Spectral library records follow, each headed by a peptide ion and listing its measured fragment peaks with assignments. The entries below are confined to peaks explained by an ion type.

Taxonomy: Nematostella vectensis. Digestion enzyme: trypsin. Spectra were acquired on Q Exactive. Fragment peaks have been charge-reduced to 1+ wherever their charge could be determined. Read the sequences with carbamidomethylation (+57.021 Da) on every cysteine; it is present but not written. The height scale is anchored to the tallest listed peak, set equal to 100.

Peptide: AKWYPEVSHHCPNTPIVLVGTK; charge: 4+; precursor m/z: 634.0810
- 183.113:10 "b2-NH3"
- 200.139:23 "b2"
- 248.160:3 "y2"
- 305.182:15 "y3"
- 310.212:7 "int PIV"
- 326.243:10 "int IVL"
- 386.218:9 "b3"
- 404.251:15 "y4"
- 423.296:7 "int PIVL"
- 517.336:24 "y5"
- 549.284:11 "b4"
- 616.402:57 "y6"
- 729.487:20 "y7"
- 826.539:100 "y8"
- 1395.629:10 "b11"
- 1606.721:36 "b13"
- 1689.753:53 "b14-H2O"
- 1707.772:13 "b14"
- 1967.001:42 "y18-H2O"
Match confidence: secure